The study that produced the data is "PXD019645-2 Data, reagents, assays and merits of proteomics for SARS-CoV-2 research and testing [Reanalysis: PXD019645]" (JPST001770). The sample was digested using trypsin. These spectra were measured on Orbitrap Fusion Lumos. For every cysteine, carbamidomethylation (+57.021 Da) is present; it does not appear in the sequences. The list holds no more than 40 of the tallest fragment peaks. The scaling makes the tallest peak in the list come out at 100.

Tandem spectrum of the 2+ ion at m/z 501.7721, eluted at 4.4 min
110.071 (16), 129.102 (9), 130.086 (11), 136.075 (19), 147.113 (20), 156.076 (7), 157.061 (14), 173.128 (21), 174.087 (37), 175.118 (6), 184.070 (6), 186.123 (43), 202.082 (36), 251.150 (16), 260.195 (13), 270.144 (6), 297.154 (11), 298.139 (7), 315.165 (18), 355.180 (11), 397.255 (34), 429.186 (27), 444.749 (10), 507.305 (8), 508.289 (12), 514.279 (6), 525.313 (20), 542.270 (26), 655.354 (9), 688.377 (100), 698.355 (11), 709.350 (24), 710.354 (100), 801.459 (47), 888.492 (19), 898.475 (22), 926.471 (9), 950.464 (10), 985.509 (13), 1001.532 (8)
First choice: NSLYQHIK
How sure: near certain, 99%
PTMs: none | Theoretical neutral mass: 1001.5294 Da | Precursor mass error: +0.2 ppm | Bonds covered: 7 of 7 | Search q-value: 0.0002 | Order not shown by the fragments: none
Labelled peaks:
110.07 → imm. H
129.10 → y1-H2O
130.09 → y1-NH3
136.08 → imm. Y
147.11 → y1
174.09 → a2
184.07 → b2-H2O
202.08 → b2
251.15 → HI internal
260.20 → y2
297.15 → b3-H2O
298.14 → b3-NH3
315.17 → b3
397.26 → y3
429.19 → YQH internal
444.75 → y7^2+
507.31 → y4-H2O
508.29 → y4-NH3
525.31 → y4
542.27 → LYQH internal
688.38 → y5
801.46 → y6
888.49 → y7